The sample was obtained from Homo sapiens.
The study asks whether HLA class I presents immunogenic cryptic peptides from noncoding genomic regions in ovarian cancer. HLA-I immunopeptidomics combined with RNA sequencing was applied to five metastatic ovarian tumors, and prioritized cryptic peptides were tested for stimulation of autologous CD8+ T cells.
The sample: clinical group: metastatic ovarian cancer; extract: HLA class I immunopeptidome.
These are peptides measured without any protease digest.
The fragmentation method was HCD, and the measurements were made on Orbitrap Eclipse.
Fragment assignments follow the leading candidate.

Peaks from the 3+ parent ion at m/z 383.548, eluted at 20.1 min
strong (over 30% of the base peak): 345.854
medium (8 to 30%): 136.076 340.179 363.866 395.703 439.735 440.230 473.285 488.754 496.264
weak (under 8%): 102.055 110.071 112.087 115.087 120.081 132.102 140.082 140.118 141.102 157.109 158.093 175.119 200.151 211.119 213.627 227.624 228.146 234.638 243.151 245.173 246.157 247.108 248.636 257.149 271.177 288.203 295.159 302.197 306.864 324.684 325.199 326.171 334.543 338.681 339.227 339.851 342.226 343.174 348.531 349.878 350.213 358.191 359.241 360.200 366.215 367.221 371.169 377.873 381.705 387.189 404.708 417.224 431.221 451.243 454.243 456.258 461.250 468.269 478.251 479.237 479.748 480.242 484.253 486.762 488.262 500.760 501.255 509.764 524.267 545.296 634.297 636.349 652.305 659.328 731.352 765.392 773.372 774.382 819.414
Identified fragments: {"y1 +L": 132.102, "y2 +R": 288.203, "y3 +A": 359.241, "y4 +N": 473.285, "y5 +Y": 636.349, "y6 +E": 765.392, "y7++ +R": 461.250, "b2 +RA": 228.146, "b4++ +RE": 257.149, "b5++ +Y": 338.681, "b6++ +N": 395.703, "b7++ +A": 431.221, "y2-NH3": 271.177, "y4-NH3": 456.258, "b2-NH3": 211.119, "b3-NH3": 367.221, "b4-NH3": 496.264, "b4-NH3++": 248.636, "b5-NH3": 659.328, "b6-NH3": 773.372, "b6-NH3++": 387.189, "b8-NH3++": 500.760, "a2": 200.151, "prec-NH3+++": 377.873, "Imm-E": 102.055, "Imm-R-NH3": 112.087, "Imm-Y": 136.076}
Assignment: RAREYNARL
Confidence in the match: 99%
Alternatives: none close
Modified residues: none
Monoisotopic mass: 1147.6210 Da
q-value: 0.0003
Precursor neutral mass: 1147.622 Da
Order not fixed by the main ion series: R1-A2